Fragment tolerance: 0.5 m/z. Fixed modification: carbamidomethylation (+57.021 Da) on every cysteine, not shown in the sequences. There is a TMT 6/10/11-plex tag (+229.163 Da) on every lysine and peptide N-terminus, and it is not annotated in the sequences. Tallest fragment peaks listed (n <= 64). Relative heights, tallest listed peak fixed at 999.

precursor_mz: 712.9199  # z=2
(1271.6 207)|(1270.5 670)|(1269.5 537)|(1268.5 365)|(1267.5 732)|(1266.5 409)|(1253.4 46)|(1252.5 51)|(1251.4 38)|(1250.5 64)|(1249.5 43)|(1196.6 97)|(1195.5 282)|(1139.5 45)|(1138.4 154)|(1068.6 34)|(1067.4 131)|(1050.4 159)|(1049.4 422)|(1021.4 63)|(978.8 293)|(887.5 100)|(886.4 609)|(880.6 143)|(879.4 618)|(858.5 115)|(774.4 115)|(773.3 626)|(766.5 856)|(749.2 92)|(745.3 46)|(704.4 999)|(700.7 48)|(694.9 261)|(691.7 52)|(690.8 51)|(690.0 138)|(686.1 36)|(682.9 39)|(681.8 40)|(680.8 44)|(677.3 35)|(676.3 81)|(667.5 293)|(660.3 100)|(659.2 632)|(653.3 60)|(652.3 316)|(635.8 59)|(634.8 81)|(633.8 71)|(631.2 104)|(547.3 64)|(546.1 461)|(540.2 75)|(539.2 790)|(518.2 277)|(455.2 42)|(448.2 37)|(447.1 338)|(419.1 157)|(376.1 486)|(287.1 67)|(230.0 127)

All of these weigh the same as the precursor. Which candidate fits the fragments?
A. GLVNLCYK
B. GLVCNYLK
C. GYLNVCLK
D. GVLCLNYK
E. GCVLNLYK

E, that is, GCVLNLYK.

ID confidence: 0.99
Peaks accounted for: {"287.1": "b1+", "376.1": "y1+", "419.1": "a2+", "447.1": "b2+", "448.2": "b2+ isotope", "518.2": "a3+", "539.2": "y2+", "540.2": "y2+ isotope", "546.1": "b3+", "547.3": "b3+ isotope", "652.3": "y3+", "653.3": "y3+ isotope", "659.2": "b4+", "660.3": "b4+ isotope", "745.3": "a5+", "749.2": "y4-NH3+", "766.5": "y4+", "773.3": "b5+", "774.4": "b5+ isotope", "879.4": "y5+", "880.6": "y5+ isotope", "886.4": "b6+", "887.5": "b6+ isotope", "1021.4": "a7+", "1049.4": "b7+", "1050.4": "b7+ isotope", "1138.4": "y7+", "1139.5": "y7+ isotope"}